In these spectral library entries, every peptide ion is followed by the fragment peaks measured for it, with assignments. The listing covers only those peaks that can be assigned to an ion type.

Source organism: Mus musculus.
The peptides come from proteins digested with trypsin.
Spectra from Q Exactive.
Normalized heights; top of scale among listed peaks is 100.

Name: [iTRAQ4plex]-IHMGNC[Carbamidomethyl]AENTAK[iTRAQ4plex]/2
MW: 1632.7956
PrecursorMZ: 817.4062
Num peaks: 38
110.071 65 H immonium
133.043 5 C(cam) immonium
145.109 62 cleaved tag
216.098 5 int(NT)
230.198 15 a1
232.075 6 int(C[Carbamidomethyl]A)
241.112 10 int(HM-28)
258.193 20 b1
269.107 38 int(HM)
275.080 7 int(NC[Carbamidomethyl])
291.215 100 y1
303.112 8 int(MGN)
332.102 9 int(GNC[Carbamidomethyl])
361.116 6 int(C[Carbamidomethyl]AE)
362.252 66 y2
367.257 10 a2
395.252 30 b2
440.171 10 int(HMGN)
445.289 7 y3-18
463.300 33 y3
526.293 5 b3
560.315 13 y4-17
577.343 36 y4
688.379 8 y5-18
689.365 4 y5-17
697.359 15 b5
706.387 19 y5
777.422 14 y6
857.386 6 b6
920.427 5 y7-17
937.453 9 y7
1051.495 5 y8
1090.502 5 y9-18
1091.496 8 y9-17
1108.519 22 y9
1222.535 7 y10-17
1239.560 11 y10
1376.618 4 y11
Estimated confidence: 0.99

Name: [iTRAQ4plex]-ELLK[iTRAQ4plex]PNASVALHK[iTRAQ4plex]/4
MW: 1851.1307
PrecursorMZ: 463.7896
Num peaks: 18
110.071 18 H immonium
145.108 19 cleaved tag
214.641 19 y2^2
246.156 7 a1
274.152 17 b1
291.215 100 y1
386.762 12 b4^2
387.236 4 b2
428.274 21 y2
492.311 12 b6^2
527.829 12 b7^2
541.358 5 y3
562.340 16 b8-18^2
571.345 20 b8^2
611.874 5 b9-18^2
612.395 5 y4
620.881 4 b9^2
656.400 3 b10^2
Estimated confidence: 0.99

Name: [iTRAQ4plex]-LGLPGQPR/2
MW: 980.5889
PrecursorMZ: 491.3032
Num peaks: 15
145.108 100 cleaved tag
158.092 13 y1-17
175.119 45 y1
230.198 20 a1
255.145 33 y2-17
258.193 31 b1
272.171 12 y2
283.140 20 int(PGQ)
315.215 12 b2
400.304 31 a3
428.299 33 b3
537.278 16 y5-17
554.304 85 y5
667.390 7 y6
724.413 97 y7
Estimated confidence: 0.99

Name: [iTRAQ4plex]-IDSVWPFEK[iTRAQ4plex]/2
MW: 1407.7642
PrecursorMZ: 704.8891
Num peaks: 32
120.081 6 F immonium
145.108 21 cleaved tag
159.092 14 W immonium
217.133 4 int(PF-28)
230.198 5 a1
245.128 4 int(PF)
258.193 8 b1
286.153 2 int(VW)
291.215 41 y1
373.220 22 b2
374.171 4 int(PFE)
402.247 10 y2-18
420.257 25 y2
431.207 2 int(WPF)
432.257 8 a3
442.242 28 b3-18
460.252 33 b3
531.326 13 a4
541.310 34 b4-18
559.321 17 b4
560.250 2 int(WPFE)
567.326 16 y3
646.368 4 y4-18
664.379 100 y4
717.408 3 a5
745.400 5 b5
832.444 2 y5-18
833.435 5 y5-17
850.458 27 y5
949.529 2 y6
1036.560 4 y7
1151.581 5 y8
Estimated confidence: 0.99